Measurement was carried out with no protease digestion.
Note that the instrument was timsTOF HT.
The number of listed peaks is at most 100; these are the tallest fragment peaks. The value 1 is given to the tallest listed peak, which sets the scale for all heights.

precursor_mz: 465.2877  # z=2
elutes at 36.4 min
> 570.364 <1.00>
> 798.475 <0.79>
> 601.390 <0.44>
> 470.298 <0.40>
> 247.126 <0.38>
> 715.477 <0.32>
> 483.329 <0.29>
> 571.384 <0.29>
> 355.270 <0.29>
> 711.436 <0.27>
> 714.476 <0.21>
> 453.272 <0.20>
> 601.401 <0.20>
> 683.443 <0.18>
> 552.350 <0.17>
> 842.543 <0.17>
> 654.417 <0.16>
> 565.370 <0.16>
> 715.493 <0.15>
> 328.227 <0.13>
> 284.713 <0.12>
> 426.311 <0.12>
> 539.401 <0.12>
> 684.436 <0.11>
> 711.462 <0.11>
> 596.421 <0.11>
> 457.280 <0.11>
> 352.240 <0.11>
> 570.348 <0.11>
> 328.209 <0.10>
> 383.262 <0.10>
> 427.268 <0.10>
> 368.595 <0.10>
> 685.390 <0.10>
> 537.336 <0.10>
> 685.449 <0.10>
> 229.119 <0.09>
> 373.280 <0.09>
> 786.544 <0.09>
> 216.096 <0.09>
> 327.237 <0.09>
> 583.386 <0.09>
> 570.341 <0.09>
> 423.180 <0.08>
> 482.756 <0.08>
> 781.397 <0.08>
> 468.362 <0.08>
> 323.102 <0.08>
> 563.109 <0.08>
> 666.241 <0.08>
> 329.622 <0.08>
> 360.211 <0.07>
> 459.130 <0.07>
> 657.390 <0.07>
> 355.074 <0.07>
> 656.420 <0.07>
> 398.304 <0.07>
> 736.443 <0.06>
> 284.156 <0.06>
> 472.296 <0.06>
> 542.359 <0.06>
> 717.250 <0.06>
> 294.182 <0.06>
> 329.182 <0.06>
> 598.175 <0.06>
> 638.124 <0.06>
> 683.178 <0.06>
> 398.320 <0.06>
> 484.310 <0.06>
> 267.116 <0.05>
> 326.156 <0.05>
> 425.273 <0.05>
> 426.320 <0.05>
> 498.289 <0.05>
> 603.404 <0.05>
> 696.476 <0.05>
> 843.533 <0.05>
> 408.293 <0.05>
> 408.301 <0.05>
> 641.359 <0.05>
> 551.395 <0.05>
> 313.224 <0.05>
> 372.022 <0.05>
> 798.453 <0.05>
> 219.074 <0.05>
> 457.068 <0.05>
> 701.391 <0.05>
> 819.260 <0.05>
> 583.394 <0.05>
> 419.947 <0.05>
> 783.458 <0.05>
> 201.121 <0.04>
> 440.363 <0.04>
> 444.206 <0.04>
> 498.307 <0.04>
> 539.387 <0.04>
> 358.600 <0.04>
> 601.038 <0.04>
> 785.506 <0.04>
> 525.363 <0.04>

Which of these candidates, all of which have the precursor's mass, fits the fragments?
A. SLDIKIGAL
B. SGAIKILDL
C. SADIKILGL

B. The b and y ion matches total 3 for A, 12 for B and 2 for C.

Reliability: 98%
Annotated peaks: 570.364 is b6+, 798.475 is b8+, 601.390 is y5+, 470.298 is internal KILD, 247.126 is y2+, 355.270 is internal IKI, 714.476 is y6+, 683.443 is b7+, 552.350 is b6-H2O+, 842.543 is y8+, 457.280 is b5+, 229.119 is y2-H2O+, 216.096 is b3+, 583.386 is y5-H2O+, 360.211 is y3+, 329.182 is b4+, 696.476 is y6-H2O+, 313.224 is internal AIK, 785.506 is y7+